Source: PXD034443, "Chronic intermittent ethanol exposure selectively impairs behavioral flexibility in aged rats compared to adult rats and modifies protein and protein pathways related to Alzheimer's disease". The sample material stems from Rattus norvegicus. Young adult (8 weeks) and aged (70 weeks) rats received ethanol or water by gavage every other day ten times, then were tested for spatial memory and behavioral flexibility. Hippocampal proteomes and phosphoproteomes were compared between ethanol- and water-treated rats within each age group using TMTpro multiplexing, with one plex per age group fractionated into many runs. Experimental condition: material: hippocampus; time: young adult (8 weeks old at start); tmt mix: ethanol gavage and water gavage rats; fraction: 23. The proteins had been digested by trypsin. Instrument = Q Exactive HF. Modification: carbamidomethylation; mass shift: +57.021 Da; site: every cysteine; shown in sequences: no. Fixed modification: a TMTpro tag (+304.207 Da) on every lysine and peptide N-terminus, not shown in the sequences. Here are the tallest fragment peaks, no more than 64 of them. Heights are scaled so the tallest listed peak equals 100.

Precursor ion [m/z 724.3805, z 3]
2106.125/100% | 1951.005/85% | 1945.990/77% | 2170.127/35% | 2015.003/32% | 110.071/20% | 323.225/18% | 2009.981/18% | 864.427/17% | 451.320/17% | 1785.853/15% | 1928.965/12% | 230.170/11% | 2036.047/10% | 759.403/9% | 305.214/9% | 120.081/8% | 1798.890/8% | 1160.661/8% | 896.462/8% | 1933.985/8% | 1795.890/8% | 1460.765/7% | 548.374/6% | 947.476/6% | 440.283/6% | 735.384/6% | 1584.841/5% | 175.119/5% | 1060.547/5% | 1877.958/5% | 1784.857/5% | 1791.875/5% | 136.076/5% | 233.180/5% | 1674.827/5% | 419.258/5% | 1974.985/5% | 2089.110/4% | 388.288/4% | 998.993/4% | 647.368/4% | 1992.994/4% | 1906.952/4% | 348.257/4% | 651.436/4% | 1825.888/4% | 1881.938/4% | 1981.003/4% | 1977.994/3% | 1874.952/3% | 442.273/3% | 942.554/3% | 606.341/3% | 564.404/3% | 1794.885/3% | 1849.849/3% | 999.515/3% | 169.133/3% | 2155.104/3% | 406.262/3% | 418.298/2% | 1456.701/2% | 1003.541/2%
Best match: NVEGQDM[+15.9949]LYQSLK + a sodium ion in place of a proton (+21.982 Da) (site open)
Confidence in the match: low, 40%
Fragment ions:
m/z 136.076: imm Y
m/z 305.214: whole tag
m/z 419.258: b1
m/z 451.320: y1
m/z 564.404: y2
m/z 647.368: b3
m/z 651.436: y3
m/z 942.554: y5
m/z 1456.701: b10-CH4SO
m/z 1460.765: y10-CH4SO